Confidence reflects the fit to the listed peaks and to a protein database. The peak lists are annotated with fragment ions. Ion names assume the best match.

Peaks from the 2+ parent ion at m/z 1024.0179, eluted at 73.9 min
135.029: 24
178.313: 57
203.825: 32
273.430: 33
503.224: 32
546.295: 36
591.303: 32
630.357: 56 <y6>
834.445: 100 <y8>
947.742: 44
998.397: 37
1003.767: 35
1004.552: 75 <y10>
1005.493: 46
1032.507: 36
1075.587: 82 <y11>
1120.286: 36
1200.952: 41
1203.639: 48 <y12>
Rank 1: ALVEENGMQAGIGFPTGLSR
How sure: 0.90
Elemental formula: C88H143N25O29S; Monoisotopic mass: 2046.0204 Da; Bond coverage: 5 of 19; Stretches of unproven order: A1-M8, G11-I12, G13-F14, P15-R20

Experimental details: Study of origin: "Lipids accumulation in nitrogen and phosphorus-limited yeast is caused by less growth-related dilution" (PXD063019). The study's record names Yarrowia lipolytica and Rhodotorula toruloides. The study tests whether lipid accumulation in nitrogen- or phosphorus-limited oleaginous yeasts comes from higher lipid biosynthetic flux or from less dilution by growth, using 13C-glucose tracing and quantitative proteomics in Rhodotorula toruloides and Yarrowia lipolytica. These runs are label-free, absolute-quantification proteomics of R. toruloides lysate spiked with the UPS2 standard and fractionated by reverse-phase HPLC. Conditions of this sample: strain: IFO0880; material: cells; method: label-free data-dependent acquisition, Orbitrap Fusion Lumos. The digest was prepared with trypsin. Fragmentation | HCD.